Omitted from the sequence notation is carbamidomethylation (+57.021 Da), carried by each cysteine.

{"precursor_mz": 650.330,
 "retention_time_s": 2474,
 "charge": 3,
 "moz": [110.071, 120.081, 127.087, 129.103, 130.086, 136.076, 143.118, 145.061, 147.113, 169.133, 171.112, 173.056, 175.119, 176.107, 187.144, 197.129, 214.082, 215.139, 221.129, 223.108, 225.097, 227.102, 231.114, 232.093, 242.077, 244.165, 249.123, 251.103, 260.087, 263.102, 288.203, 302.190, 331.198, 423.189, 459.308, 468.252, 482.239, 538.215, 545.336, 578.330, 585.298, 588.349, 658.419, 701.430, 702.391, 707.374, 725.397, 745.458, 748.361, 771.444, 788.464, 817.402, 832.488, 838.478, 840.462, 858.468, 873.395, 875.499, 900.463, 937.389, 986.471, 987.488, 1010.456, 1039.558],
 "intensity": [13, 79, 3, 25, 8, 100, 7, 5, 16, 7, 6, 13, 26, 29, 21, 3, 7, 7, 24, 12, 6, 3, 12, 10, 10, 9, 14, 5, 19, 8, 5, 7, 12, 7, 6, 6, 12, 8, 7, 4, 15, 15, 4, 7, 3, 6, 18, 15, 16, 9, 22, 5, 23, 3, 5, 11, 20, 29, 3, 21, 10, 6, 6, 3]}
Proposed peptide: KAQDAAYFDTLGTVHSPK
How sure: very strong
Modifications: none
Elemental formula: C87H133N23O28
Theoretical neutral mass: 1947.9690 Da
Matched intensity: 40%
Bond coverage: 9 of 17
Observed mass: 1947.968 Da
Order not fixed by the main ion series: K1-A6, F8-D9, G12-V14
Interpreted peaks: imm. H = 110.071; imm. F = 120.081; y1-H2O = 129.103; y1-NH3 = 130.086; imm. Y = 136.076; y1 = 147.113; y2 = 244.165; b5-NH3^2+ = 249.123; y3 = 331.198; y4 = 468.252; b6 = 585.298; y7 = 725.397; b7 = 748.361; y8 = 838.478; b9 = 1010.456

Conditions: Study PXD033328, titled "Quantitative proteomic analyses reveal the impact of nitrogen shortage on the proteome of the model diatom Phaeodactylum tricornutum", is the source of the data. Biological source: Phaeodactylum tricornutum. Experimental condition: strain: Pt1 CCMP2561; material: cells; time: 7 days. Proteins were cut into peptides with trypsin. The fragmentation method was HCD, and the measurements were made on Q Exactive HF.